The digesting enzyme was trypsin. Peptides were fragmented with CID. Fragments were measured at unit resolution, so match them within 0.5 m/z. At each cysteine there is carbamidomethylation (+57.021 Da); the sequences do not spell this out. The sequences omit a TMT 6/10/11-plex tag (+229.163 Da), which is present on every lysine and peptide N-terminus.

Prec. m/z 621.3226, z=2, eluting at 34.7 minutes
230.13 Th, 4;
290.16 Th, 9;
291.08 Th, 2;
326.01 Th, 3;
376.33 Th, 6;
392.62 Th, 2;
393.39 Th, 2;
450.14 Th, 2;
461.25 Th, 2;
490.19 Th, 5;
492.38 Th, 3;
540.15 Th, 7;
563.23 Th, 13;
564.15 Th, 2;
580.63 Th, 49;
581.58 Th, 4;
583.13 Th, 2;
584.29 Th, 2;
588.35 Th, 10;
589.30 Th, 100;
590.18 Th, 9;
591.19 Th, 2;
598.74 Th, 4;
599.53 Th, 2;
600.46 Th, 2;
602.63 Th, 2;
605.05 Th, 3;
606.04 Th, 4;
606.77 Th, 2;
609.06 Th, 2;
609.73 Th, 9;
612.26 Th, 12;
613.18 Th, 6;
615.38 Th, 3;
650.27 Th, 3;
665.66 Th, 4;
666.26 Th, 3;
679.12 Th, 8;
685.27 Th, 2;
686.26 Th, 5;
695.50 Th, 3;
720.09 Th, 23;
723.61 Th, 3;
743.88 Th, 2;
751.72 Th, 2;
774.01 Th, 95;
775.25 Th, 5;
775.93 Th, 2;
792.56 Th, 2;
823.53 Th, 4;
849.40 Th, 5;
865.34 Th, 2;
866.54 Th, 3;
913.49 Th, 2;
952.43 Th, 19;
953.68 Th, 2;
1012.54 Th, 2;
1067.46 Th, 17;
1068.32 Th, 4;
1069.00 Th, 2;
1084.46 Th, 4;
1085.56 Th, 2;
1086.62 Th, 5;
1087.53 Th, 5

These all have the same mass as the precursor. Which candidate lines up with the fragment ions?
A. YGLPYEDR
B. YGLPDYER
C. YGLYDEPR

The peptide is YGLPYEDR (A). A count of matched b and y ions gives 10 for A, 8 for B and 7 for C.

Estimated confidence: secure
Explained peaks:
290.16,y2
679.12,y5
849.40,y7
450.14,b2
563.23,b3
823.53,b5
952.43,b6
1067.46,b7
612.26,p-H2O++
1068.32,b7 iso1